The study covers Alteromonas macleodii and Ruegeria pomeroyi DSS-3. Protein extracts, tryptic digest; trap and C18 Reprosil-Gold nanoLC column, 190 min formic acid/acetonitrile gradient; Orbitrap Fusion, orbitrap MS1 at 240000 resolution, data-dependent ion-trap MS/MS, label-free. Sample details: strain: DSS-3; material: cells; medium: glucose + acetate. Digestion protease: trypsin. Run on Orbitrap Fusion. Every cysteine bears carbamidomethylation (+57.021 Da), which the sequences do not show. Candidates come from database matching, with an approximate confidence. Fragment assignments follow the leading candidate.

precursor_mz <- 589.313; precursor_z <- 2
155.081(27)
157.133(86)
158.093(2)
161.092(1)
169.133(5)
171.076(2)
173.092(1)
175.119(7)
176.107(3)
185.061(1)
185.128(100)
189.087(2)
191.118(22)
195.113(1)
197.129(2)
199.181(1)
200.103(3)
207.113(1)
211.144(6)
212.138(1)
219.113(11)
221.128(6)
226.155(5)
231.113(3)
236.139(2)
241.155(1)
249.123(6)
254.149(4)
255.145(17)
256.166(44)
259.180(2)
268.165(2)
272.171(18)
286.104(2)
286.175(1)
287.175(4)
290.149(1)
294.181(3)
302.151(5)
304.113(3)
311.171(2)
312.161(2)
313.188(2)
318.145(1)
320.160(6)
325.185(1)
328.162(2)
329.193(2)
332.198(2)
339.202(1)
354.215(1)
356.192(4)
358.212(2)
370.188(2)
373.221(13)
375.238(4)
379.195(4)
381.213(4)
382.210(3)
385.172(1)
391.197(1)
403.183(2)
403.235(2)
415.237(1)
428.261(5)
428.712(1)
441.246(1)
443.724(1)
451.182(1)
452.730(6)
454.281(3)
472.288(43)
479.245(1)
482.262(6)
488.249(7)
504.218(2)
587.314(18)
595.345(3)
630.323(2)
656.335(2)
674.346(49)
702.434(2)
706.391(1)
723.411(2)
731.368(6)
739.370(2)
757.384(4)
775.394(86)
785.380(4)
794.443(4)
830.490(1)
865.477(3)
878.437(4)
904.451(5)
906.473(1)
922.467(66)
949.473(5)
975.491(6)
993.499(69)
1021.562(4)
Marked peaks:
| m/z | ion |
|---|---|
| 175.119 | y1 +R |
| 272.171 | y2 +P |
| 373.221 | y3 +T |
| 472.288 | y4 +V |
| 587.314 | y5 +D |
| 674.346 | y6 +S |
| 775.394 | y7 +T |
| 922.467 | y8 +F |
| 993.499 | y9 +A |
| 185.128 | b2 +AL |
| 256.166 | b3 +A |
| 403.235 | b4 +F |
| 158.093 | y1-NH3 |
| 255.145 | y2-NH3 |
| 356.192 | y3-NH3 |
| 454.281 | y4-H2O |
| 656.335 | y6-H2O |
| 757.384 | y7-H2O |
| 379.195 | y7-H2O++ |
| 904.451 | y8-H2O |
| 452.730 | y8-H2O++ |
| 975.491 | y9-H2O |
| 488.249 | y9-H2O++ |
| 157.133 | a2 |
| 375.238 | a4 |
| 161.092 | internal TS-CO |
| 171.076 | internal TS-H2O |
| 189.087 | internal TS |
| 191.118 | internal AF-CO |
| 219.113 | internal AF |
| 221.128 | internal FT-CO |
| 231.113 | internal FT-H2O |
| 249.123 | internal FT |
| 286.104 | internal TSD-H2O |
| 302.151 | internal AFT-H2O |
| 304.113 | internal TSD |
| 320.160 | internal AFT |
| 332.198 | internal LAF |
| 403.183 | internal TSDV |
| 451.182 | internal FTSD |
Suggested sequence: ALAFTSDVTPR, 99%
Modifications: none | Elemental formula: C52H84N14O17 | Share of listed intensity explained: 81% | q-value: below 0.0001 | Protein: Phosphoribosylformylglycinamidine synthase subunit PurL (purL, Q5LS98) | Taxon: Ruegeria pomeroyi | Neutral mass: 1176.611 Da